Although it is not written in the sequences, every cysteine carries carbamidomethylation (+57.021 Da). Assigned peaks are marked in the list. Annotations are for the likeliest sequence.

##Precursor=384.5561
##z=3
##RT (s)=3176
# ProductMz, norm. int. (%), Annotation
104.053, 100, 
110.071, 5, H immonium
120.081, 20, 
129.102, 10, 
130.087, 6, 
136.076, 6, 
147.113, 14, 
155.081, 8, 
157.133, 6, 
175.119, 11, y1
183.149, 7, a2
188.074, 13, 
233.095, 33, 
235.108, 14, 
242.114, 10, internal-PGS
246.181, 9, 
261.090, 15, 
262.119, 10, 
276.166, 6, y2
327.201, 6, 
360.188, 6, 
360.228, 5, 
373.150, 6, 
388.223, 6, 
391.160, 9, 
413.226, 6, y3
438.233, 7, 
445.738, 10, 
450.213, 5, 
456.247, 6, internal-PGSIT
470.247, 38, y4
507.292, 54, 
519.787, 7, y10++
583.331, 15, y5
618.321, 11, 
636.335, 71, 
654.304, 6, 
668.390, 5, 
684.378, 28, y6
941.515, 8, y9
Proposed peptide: LPGSITIGHTR
Confidence: 99%
Alternatives: none
Calculated monoisotopic mass: 1150.6459 Da
Mass error: +0.5 ppm
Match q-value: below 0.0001
Residues the ladder does not order: G3-I5

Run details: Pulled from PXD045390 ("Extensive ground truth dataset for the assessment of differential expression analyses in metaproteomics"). The digest was prepared with trypsin. Tandem mass spectra were obtained on Orbitrap Exploris 480 by means of HCD fragmentation.